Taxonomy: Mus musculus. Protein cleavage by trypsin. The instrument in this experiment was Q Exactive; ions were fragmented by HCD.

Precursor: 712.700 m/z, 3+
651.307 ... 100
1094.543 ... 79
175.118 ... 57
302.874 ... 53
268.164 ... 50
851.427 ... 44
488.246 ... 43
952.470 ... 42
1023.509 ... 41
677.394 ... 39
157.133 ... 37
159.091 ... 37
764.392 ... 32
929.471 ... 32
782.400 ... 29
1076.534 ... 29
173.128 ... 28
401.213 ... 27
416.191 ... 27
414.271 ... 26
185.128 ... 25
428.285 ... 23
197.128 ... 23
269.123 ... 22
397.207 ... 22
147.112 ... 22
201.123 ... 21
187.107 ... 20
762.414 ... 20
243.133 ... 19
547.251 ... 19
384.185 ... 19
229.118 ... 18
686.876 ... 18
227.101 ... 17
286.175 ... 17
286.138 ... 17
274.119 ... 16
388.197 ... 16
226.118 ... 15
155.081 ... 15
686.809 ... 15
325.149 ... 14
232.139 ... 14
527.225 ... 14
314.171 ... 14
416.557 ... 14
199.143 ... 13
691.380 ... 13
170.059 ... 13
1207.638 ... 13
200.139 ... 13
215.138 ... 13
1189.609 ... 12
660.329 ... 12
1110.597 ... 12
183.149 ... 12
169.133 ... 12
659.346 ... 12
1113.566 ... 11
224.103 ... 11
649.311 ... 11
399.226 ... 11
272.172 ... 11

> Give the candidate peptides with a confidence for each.
VSVVEPGNFIAATSLYSPER (0.99)

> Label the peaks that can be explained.
155.081 = int PG, 157.133 = int IA-CO, 173.128 = int SL-CO, 175.118 = y1, 185.128 = int IA, 187.107 = b2, 199.143 = int VV, 201.123 = int SL, 227.101 = int EP, 229.118 = int VE, 268.164 = b3-H2O, 269.123 = int PGN, 286.175 = b3, 384.185 = y3-NH3, 401.213 = y3, 416.191 = int PGNF, 488.246 = y4, 651.307 = y5, 764.392 = y6, 782.400 = b8, 851.427 = y7, 929.471 = b9, 952.470 = y8, 1023.509 = y9, 1076.534 = y10-H2O, 1094.543 = y10, 1189.609 = y11-H2O, 1207.638 = y11